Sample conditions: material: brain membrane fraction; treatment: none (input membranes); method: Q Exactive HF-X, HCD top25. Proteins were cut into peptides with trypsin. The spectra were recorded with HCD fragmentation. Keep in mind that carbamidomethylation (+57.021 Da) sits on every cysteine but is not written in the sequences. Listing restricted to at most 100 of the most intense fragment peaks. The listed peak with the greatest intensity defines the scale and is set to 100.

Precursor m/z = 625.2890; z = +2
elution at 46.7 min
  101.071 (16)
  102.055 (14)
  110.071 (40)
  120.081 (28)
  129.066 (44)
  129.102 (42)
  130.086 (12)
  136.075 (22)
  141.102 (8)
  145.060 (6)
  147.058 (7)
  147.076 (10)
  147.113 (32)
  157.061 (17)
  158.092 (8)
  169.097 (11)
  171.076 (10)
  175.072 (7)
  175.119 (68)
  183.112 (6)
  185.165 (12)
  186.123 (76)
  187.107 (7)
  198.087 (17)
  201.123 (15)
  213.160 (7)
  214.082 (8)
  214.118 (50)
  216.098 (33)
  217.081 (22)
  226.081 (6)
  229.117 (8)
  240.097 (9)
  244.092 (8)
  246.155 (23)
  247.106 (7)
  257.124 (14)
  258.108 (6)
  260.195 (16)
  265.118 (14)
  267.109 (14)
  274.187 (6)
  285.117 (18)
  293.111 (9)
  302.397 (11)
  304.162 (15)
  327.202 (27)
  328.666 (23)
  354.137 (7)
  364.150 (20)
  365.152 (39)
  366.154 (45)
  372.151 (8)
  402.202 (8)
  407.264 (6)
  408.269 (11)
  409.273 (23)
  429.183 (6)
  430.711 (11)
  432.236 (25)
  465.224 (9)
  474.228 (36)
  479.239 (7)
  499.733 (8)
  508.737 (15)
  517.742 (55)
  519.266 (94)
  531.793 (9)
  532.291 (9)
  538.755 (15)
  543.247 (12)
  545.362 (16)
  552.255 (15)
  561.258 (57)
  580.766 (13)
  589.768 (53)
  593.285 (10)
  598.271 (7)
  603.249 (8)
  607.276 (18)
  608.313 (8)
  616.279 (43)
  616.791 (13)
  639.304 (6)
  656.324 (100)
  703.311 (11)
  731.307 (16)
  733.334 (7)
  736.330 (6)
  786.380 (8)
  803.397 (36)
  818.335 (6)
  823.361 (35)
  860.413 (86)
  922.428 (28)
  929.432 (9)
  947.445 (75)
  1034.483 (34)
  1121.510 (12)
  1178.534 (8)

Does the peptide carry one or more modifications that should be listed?
Nope.

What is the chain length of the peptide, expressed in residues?
12 residues.

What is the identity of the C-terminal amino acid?
Arginine, R.

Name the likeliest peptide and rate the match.
  AGSSSGFHSWAR, probability 99%

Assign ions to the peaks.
[(656.324, "y5+"), (519.266, "y4+"), (860.413, "y7+"), (947.445, "y8+"), (175.119, "y1+"), (561.258, "y10++"), (517.742, "y9++"), (589.768, "y11++"), (366.154, "b8++"), (129.066, "b2+"), (616.279, "precursor-H2O++"), (110.071, "Imm-H"), (803.397, "y6+"), (474.228, "y8++"), (1034.483, "y9+"), (216.098, "b3+"), (120.081, "Imm-F"), (432.236, "y3+"), (246.155, "y2+"), (285.117, "b4-H2O+"), (198.087, "b3-H2O+"), (157.061, "int(SS-H2O)"), (101.071, "a2+"), (731.307, "b8+"), (508.737, "y9-H2O++"), (552.255, "y10-H2O++"), (580.766, "y11-H2O++"), (616.791, "precursor-H2O++ isotope"), (1121.510, "y10+"), (703.311, "a8+"), (430.711, "y7++"), (147.076, "int(SS-CO)"), (465.224, "y8-H2O++"), (929.432, "y8-H2O+"), (158.092, "y1-NH3+"), (372.151, "b5-H2O+"), (402.202, "y6++"), (1178.534, "y11+"), (175.072, "int(SS)"), (145.060, "int(GS)"), (818.335, "b9+"), (429.183, "int(SGFH)"), (639.304, "y5-NH3+")]

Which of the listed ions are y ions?
y1, y2, y3, y4, y5, y6, y7, y8, y9, y10 and y11.

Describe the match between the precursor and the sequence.
From the calculated m/z, 625.2891, an error of -0.1 ppm follows.

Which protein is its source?
Neurofilament heavy polypeptide (Nefh, P19246, Mus musculus), residues 41 to 52 (shared; other genes: 1).

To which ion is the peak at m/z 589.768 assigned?
The signal at m/z 589.768 is annotated y11++: the last 11 residues (GSSSGFHSWAR), charge 2+.